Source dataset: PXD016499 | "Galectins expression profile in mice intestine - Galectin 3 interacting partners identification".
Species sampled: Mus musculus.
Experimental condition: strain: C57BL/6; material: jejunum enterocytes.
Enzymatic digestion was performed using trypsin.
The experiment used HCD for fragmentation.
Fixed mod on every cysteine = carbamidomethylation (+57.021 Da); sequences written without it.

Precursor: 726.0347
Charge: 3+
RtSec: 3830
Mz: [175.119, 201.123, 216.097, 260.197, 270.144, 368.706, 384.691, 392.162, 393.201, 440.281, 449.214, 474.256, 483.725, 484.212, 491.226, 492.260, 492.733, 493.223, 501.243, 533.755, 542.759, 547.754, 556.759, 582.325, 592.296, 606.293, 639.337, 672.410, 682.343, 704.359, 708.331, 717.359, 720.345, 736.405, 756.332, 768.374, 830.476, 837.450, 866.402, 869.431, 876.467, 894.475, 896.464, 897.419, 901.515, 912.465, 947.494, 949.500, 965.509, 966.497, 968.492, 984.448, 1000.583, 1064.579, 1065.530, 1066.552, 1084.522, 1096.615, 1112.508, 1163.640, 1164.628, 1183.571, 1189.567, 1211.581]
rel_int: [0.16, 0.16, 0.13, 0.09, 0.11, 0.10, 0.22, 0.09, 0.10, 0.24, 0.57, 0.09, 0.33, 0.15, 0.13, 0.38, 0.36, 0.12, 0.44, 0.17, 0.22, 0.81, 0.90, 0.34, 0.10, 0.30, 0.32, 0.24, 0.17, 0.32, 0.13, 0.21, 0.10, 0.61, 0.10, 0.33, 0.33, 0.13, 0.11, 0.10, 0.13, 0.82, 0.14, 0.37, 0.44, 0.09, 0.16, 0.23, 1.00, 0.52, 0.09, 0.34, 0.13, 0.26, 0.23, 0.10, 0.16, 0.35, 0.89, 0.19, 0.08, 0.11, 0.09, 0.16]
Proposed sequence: (ac)-RGHVFEESQVAGTPM(ox)FVVK (prob. 0.80)
Neutral mass: 2175.082 Da
Annotated peaks: 736.405 = y6+; 368.706 = y6++; 837.450 = y7+; 894.475 = y8+; 965.509 = y9+; 1064.579 = y10+; 393.201 = b3+; 639.337 = b5+; 768.374 = b6+; 384.691 = b6++; 897.419 = b7+; 449.214 = b7++; 984.448 = b8+; 492.733 = b8++; 1112.508 = b9+; 556.759 = b9++; 1211.581 = b10+; 606.293 = b10++; 672.410 = y6-CH4SO+; 830.476 = y8-CH4SO+; 876.467 = y8-H2O+; 901.515 = y9-CH4SO+; 947.494 = y9-H2O+; 1000.583 = y10-CH4SO+; 474.256 = b4-H2O+; 483.725 = b8-H2O++; 484.212 = b8-NH3++; 547.754 = b9-H2O++; 869.431 = a7+; 1084.522 = a9+; 216.097 = internal-SQ; 392.162 = internal-PM(ox)F